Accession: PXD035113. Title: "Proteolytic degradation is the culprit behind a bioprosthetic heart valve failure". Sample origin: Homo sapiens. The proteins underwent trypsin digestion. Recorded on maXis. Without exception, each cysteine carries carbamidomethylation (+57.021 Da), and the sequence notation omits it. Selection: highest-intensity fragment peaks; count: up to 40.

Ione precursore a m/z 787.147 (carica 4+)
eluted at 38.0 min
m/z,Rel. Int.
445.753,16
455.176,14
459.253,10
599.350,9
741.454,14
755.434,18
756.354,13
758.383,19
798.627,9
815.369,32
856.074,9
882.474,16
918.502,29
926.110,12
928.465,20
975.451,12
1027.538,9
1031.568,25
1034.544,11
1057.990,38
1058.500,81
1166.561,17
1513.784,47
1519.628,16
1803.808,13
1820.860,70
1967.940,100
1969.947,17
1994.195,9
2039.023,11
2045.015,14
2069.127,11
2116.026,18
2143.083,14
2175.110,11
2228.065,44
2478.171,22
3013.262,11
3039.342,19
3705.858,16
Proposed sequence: LKEPISSYIFFCFPHIHTIYYGEQR
How sure: 0.90
PTMs: only the fixed ones
Formula: C150H213N35O38S
Theoretical neutral mass: 3144.5531 Da
Explained intensity: 65%
Organism: Homo sapiens
Observed mass: 3144.559 Da
Explained peaks: 455.176 -> int(FFC) | 755.434 -> b7 | 815.369 -> y6 | 918.502 -> b8 | 928.465 -> y7 | 975.451 -> y15-H2O++ | 1031.568 -> b9 | 1057.990 -> y16++ | 1058.500 -> y16++ M+1 | 1166.561 -> y9 | 1513.784 -> y12 | 1803.808 -> y14-NH3 | 1820.860 -> y14 | 1967.940 -> y15 | 2228.065 -> y17 | 2478.171 -> y19